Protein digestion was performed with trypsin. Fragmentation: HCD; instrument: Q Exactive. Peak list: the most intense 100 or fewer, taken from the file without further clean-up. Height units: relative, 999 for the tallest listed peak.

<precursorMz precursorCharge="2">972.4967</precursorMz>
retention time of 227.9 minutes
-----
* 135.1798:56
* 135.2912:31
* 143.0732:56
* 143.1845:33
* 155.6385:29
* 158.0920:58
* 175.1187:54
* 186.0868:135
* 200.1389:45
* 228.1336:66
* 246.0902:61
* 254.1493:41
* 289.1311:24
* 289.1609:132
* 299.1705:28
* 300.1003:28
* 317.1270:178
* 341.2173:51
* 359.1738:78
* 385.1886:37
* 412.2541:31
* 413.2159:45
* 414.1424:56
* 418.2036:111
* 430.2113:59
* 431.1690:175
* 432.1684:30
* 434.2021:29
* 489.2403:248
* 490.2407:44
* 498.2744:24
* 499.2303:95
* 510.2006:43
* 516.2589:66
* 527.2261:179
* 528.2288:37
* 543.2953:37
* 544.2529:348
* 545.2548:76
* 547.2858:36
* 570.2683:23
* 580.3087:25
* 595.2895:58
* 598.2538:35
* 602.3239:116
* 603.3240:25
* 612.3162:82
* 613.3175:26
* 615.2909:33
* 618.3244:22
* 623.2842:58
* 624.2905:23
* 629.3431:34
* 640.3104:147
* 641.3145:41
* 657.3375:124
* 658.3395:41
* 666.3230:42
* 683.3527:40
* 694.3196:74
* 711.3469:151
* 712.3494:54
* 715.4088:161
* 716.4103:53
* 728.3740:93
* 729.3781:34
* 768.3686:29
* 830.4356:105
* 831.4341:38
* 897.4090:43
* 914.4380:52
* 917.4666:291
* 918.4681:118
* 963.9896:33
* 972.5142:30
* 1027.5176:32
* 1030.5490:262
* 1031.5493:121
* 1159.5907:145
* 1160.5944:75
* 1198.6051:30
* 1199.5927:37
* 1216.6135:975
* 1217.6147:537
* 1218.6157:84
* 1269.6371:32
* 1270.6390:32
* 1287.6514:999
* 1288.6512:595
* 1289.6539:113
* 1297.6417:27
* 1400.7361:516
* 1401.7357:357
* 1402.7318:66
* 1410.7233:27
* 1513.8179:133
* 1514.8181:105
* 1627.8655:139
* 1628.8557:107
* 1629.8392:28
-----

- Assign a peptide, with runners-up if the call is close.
  #1 NAMNLLAGELSDLLAENR (near certain, 99%)

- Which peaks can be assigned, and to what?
  y1 (175.1187) | y2 (289.1609) | y3 (418.2036) | y4 (489.2403) | y5 (602.3239) | y6 (715.4088) | y7 (830.4356) | y8 (917.4666) | y9 (1030.5490) | y10 (1159.5907) | y11 (1216.6135) | y12 (1287.6514) | y13 (1400.7361) | y14 (1513.8179) | y15 (1627.8655) | b2 (186.0868) | b3 (317.1270) | b4 (431.1690) | b5 (544.2529) | b6 (657.3375) | b7 (728.3740) | b9 (914.4380) | b10 (1027.5176) | y11-18 (1198.6051) | y11-17 (1199.5927) | y12-18 (1269.6371) | b3-17 (300.1003) | b4-17 (414.1424) | b5-17 (527.2261) | b6-17 (640.3104) | b7-17 (711.3469) | b8-17 (768.3686) | b9-17 (897.4090) | a2 (158.0920) | a3 (289.1311) | a5 (516.2589) | a6 (629.3431) | p-17^2 (963.9896) | internal NL-28 (200.1389) | internal NL (228.1336) | internal MN (246.0902) | internal NLL (341.2173) | internal MNL (359.1738) | internal NLLA (412.2541) | internal AMNL (430.2113) | b4 13C (432.1684) | y4 13C (490.2407) | b5-17 13C (528.2288) | b5 13C (545.2548) | y5 13C (603.3240) | b6-17 13C (641.3145) | b6 13C (658.3395) | b7-17 13C (712.3494) | y6 13C (716.4103) | b7 13C (729.3781) | y7 13C (831.4341) | y8 13C (918.4681) | y9 13C (1031.5493) | y10 13C (1160.5944) | y11 13C (1217.6147) | y11 13C2 (1218.6157) | y12-18 13C (1270.6390) | y12 13C (1288.6512) | y12 13C2 (1289.6539) | y13 13C (1401.7357) | y13 13C2 (1402.7318) | y14 13C (1514.8181) | y15 13C (1628.8557)

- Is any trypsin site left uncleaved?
  None.